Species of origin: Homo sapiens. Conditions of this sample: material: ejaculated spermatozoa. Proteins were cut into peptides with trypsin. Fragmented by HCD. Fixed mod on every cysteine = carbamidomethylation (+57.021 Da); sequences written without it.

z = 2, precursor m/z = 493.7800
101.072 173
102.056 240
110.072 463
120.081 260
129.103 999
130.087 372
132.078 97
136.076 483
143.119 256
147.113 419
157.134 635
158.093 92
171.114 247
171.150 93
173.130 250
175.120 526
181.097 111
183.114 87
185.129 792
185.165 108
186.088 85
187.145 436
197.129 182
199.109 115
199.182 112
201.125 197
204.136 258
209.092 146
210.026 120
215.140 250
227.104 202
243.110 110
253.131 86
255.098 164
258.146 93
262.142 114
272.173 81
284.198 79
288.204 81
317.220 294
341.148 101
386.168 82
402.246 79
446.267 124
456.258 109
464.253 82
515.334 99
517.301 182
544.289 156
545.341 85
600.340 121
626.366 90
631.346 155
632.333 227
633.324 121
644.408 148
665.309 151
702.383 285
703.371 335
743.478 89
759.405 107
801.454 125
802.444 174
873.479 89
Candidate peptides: {"LAVAN[Deamidated]AELGK": "99%"}
Theoretical neutral mass: 985.5444 Da | Error: +1.0 ppm | Explained intensity: 39% | Source protein: Dynein axonemal heavy chain 8 (DNAH8, Q96JB1) | Protein positions: 3301-3310 | Organism: Homo sapiens
Peak assignments: y1-18 at 129.103, b2 at 185.129, a2 at 157.134, y1 at 147.113, y1-17 at 130.087, y7 at 703.371, y3 at 317.220, y2 at 204.136, E immonium at 102.056, y6 at 632.333, y5 at 517.301, y8 at 802.444, y4 at 446.267, y9 at 873.479, b3 at 284.198